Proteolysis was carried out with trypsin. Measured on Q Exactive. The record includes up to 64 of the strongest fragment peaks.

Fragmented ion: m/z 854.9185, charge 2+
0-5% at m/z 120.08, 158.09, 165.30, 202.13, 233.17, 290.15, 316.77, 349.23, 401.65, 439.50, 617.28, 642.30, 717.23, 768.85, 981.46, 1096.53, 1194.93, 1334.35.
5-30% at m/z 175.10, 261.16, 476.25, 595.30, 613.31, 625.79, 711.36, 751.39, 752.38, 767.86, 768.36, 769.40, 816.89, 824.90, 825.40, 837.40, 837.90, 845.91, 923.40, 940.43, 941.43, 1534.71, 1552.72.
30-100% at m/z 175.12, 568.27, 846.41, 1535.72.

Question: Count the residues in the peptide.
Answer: Residues: 14.

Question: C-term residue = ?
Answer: R, that is, arginine.

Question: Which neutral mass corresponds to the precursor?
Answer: 1707.822 Da; that is (m/z − 1.00728) times 2.

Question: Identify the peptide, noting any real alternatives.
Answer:
  LFAQNHNDRHSVDR (0.99)

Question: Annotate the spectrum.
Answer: 175.12 y1; 846.41 precursor-NH3++; 568.27 y9++; 845.91 precursor-H2O++; 1534.71 b13; 825.40 b7; 941.43 b8 isotope; 613.31 y5; 595.30 y5-H2O; 940.43 b8; 769.40 y6; 768.36 b13++ isotope; 751.39 y6-H2O; 476.25 y4; 767.86 b13++; 261.16 b2; 711.36 b6; 752.38 y6-NH3; 923.40 b8-NH3; 158.09 y1-NH3; 233.17 a2; 981.46 y8-NH3; 1096.53 b9; 120.08 immonium F; 290.15 y2

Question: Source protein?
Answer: Protein argonaute 1 (AGO1, O04379), residues 892 to 905; the same sequence is also encoded elsewhere (other genes: 2).

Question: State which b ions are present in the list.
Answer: b2, b6, b7, b8, b9 and b13.

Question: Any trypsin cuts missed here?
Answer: Missed cleavages: 1; C-terminal to R9.